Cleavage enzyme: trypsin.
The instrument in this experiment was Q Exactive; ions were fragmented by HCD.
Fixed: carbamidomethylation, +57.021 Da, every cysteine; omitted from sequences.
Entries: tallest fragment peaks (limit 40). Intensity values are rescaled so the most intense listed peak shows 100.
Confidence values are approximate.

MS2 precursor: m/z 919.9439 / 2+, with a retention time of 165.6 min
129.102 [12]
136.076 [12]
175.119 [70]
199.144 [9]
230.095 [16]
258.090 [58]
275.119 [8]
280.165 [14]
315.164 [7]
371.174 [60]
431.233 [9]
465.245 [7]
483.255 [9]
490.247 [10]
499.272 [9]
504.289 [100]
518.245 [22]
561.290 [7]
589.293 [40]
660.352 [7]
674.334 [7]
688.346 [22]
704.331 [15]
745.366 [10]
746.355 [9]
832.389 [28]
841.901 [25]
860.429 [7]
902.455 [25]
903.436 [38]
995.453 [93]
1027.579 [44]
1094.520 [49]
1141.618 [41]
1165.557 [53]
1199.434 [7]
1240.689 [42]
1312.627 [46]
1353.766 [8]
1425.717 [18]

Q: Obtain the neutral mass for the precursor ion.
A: Subtract 1.00728 from the m/z and multiply the result by 2: 1837.873 Da.

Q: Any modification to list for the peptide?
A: Negative.

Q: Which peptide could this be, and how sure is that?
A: GVPCLFAVYQDASGQAR
Confidence in the match: confident

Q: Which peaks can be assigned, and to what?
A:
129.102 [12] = a2+
136.076 [12] = Y immonium
175.119 [70] = y1+
199.144 [9] = none
230.095 [16] = internal-PC-CO
258.090 [58] = internal-PC
275.119 [8] = none
280.165 [14] = none
315.164 [7] = none
371.174 [60] = internal-PCL
431.233 [9] = y4+
465.245 [7] = none
483.255 [9] = none
490.247 [10] = none
499.272 [9] = none
504.289 [100] = none
518.245 [22] = internal-PCLF
561.290 [7] = none
589.293 [40] = none
660.352 [7] = none
674.334 [7] = b6+
688.346 [22] = internal-PCLFAV
704.331 [15] = y7+
745.366 [10] = b7+
746.355 [9] = none
832.389 [28] = y8+
841.901 [25] = y15++
860.429 [7] = none
902.455 [25] = none
903.436 [38] = none
995.453 [93] = y9+
1027.579 [44] = none
1094.520 [49] = y10+
1141.618 [41] = none
1165.557 [53] = y11+
1199.434 [7] = none
1240.689 [42] = none
1312.627 [46] = y12+
1353.766 [8] = none
1425.717 [18] = y13+

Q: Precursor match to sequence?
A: With a calculated m/z of 919.9463, the error comes to -2.6 ppm.

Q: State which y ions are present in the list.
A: y1, y4, y7, y8, y9, y10, y11, y12, y13 and y15.